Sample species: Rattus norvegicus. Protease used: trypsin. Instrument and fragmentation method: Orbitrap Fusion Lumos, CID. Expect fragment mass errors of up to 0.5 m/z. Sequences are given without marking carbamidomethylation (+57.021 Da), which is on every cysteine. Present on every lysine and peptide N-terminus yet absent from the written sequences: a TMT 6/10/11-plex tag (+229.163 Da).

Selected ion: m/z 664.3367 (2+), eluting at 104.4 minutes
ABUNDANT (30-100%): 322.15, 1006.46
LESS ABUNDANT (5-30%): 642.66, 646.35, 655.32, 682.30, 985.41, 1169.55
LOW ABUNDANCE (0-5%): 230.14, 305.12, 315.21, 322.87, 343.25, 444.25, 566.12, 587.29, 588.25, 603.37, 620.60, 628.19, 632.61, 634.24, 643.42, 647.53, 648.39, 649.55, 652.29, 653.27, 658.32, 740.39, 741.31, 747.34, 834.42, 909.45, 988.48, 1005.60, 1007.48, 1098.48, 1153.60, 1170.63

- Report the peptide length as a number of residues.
  A total of 10 residues.

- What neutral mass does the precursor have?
  It is 1326.659 Da, since (m/z − 1.00728) × 2 gives that value.

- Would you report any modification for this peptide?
  Negative.

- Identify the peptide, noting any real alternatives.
  ITSDTSGDFR - secure

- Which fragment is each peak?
  322.15 is y2 +FR, 682.30 is y6, 985.41 is y9 +TSD, 343.25 is b1 +I, 444.25 is b2 +T, 646.35 is b4 +SD, 834.42 is b6 +TS, 1006.46 is b8 +GD, 1153.60 is b9 +F, 305.12 is y2-NH3, 628.19 is b4-H2O, 988.48 is b8-H2O, 315.21 is a1, 655.32 is parent-H2O^2, 647.53 is b4 M+1, 1007.48 is b8 M+1

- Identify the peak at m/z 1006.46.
  Ion: b8. m/z: 1006.46. Corresponds to the first 8 residues (ITSDTSGD), charge 1+.

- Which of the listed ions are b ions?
  b1, b2, b4, b6, b8 and b9.